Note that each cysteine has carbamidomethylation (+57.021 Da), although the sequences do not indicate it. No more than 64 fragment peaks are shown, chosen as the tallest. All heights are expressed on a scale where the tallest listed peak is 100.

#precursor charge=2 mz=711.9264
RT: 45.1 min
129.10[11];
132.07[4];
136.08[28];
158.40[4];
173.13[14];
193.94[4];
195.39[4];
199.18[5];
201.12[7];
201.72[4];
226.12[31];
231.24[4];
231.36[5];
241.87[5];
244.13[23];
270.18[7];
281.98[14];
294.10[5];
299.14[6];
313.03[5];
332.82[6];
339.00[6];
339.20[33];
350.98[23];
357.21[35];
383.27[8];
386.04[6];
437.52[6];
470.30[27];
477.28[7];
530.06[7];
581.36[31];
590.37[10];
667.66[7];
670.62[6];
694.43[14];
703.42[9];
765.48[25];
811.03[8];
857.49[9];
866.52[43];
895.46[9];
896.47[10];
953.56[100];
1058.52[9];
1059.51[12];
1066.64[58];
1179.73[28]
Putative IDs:
#1 DKLLSTALHVAVR	0.99
Modified residues: none | Chemical formula: C63H111N19O18 | Monoisotopic mass: 1421.8354 Da | Precursor mass error: +2.0 ppm | Intensity explained: 68% | Source protein: Ankyrin repeat domain-containing protein 1 (ANKRD1, Q15327) | Residues: 216-228 | Species: Homo sapiens
Fragment ions: 953.56 y9 | 1066.64 y10 | 866.52 y8 | 357.21 b3 | 339.20 b3-H2O | 226.12 b2-H2O | 581.36 y5 | 1179.73 y11 | 470.30 b4 | 765.48 y7 | 244.13 b2 | 173.13 internal-LS-CO | 694.43 y6 | 590.37 y11++ | 703.42 precursor-NH3++ | 477.28 y9++ | 270.18 internal-VAV | 201.12 internal-LS

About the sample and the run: The sample comes from Homo sapiens. Digest: trypsin. Frag. method: HCD.